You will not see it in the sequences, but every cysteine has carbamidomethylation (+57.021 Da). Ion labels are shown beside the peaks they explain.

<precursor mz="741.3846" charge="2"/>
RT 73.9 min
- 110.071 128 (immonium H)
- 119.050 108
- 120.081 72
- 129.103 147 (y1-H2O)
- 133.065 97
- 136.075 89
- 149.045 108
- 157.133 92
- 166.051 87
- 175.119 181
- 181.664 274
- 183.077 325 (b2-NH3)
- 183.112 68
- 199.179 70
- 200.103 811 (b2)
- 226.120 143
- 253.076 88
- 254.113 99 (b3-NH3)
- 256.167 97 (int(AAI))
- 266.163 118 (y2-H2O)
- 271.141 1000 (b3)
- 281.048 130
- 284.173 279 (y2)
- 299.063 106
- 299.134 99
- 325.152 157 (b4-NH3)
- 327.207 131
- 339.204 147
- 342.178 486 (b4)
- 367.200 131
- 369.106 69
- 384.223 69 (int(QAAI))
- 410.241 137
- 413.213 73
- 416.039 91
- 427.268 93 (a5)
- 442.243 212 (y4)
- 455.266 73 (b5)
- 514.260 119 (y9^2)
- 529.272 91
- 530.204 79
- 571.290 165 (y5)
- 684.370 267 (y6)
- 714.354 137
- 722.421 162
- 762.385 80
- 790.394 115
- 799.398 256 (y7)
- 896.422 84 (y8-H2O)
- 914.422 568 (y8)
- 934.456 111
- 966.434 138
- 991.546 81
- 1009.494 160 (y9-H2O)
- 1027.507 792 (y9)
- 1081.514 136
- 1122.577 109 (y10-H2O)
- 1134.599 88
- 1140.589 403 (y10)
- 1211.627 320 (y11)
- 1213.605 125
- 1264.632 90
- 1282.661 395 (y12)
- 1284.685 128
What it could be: {"AQAAILDDLEGTHK": "99%"}
Molecular formula: C63H104N18O23
Monoisotopic mass: 1480.7522 Da
Explained intensity: 65%
Bonds covered: 10 of 13
Stretches of unproven order: A1-Q2, G11-T12, H13-K14

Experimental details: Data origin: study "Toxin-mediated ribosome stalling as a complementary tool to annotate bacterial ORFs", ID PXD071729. The specimen is from Mycobacterium tuberculosis H37Rv. Cultures induced with anhydrotetracycline 36 h, labelled with azidohomoalanine 12 h; newly synthesized proteins captured on alkyne click-chemistry resin, on-column trypsin digestion; label-free LC-MS/MS on Orbitrap Eclipse. Digestion of the proteins employed trypsin. Analysis was carried out on Orbitrap Eclipse.